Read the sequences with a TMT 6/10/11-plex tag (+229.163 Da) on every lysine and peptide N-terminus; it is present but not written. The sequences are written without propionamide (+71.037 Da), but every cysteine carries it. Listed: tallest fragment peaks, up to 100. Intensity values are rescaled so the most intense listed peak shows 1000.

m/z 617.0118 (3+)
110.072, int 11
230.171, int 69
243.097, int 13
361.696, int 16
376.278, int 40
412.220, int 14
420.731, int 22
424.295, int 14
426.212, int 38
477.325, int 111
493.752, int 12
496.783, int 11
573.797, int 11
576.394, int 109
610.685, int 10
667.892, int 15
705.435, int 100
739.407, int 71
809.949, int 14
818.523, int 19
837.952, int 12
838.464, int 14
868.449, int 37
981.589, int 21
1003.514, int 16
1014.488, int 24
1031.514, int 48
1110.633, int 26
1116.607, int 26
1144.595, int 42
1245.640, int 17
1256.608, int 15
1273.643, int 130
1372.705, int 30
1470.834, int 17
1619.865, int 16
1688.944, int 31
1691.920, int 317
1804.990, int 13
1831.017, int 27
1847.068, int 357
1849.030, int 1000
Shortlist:
#1 TRHDEYLEVTK 99%
Modified residues: only the fixed ones
Formula: C76[13C]8H135N19[15N]2O25
Theoretical neutral mass: 1848.0147 Da
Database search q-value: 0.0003
Taxon: Mus musculus
Measured neutral mass: 1848.014 Da
Stretches of unproven order: T1-D4
Peak annotations:
prec	1849.030
b8	1273.643
y2	477.325
y3	576.394
y4	705.435
b4	739.407
tag ion	230.171
b6	1031.514
b7	1144.595
y1	376.278
b5-17^2	426.212
b5	868.449
b9	1372.705
y7	1110.633
a7	1116.607
b6-17	1014.488
y6	981.589
y5	818.523
a8	1245.640
b4-17^2	361.696
a6	1003.514
b8-17	1256.608
immonium H	110.072

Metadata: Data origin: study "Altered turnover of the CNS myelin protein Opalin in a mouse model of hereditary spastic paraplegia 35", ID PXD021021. organism=Mus musculus. The study asks how loss of fatty acid 2-hydroxylase (FA2H), the cause of spastic paraplegia 35, changes the protein make-up of central nervous system myelin. Brain myelin from wild-type and FA2H knockout mice aged 6, 13 and 17 months was compared by TMT-labelled quantitative proteomics. Sample details: material: brain myelin; mixed conditions: wild type and FA2H knockout at 6, 13 and 17 months. Protease for the digest: trypsin. MS used: LTQ Orbitrap Velos. Fragments with a clear isotope pattern were recalculated as singly charged ions.